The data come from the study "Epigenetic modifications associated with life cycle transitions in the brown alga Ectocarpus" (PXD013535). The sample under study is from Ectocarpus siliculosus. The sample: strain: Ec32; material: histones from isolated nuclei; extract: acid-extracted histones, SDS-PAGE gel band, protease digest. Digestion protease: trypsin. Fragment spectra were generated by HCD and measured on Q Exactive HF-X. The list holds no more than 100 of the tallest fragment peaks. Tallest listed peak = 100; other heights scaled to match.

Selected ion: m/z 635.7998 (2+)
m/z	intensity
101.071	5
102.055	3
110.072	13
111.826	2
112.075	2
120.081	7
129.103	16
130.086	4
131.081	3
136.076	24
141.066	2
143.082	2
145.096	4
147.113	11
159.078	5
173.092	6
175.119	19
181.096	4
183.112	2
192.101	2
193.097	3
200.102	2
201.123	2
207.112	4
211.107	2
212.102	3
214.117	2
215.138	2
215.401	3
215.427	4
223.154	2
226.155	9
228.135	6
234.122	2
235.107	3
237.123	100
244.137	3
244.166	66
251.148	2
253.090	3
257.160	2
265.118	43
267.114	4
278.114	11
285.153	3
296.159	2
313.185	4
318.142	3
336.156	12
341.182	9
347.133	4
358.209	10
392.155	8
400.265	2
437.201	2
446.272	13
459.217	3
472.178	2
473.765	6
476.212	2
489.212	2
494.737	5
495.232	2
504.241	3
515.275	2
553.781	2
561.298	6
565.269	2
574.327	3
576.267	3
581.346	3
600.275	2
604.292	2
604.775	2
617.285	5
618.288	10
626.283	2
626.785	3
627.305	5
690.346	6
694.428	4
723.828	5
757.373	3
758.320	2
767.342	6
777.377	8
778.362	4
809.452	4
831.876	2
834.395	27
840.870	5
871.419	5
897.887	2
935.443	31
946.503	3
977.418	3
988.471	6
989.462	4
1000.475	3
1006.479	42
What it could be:
  TYATGSEDGTIR 99%
Elemental formula: C52H83N15O22; Theoretical neutral mass: 1269.5837 Da; Cleavages seen: 8 of 11; Protein match: Serine-threonine kinase receptor-associated protein (Esi_0076_0107, D8LST9); Residues: 272-283; Species: Ectocarpus siliculosus; Observed mass: 1269.585 Da
Peak labels: 102.055 (immonium E); 131.081 (int(TG-CO)); 136.076 (immonium Y); 141.066 (int(TG-H2O)); 145.096 (int(AT-CO)); 159.078 (int(TG)); 173.092 (int(AT)); 175.119 (y1+); 207.112 (int(YA-CO)); 215.138 (int(TI)); 235.107 (int(YA)); 237.123 (a2+); 265.118 (b2+); 318.142 (b3-H2O+); 336.156 (b3+); 437.201 (b4+); 446.272 (y4+); 459.217 (y9-H2O++); 476.212 (b5-H2O+); 494.737 (y10-H2O++); 495.232 (y10-NH3++); 561.298 (y5+); 576.267 (y11-H2O++); 690.346 (y6+); 777.377 (y7+); 834.395 (y8+); 935.443 (y9+); 988.471 (y10-H2O+); 989.462 (y10-NH3+); 1006.479 (y10+)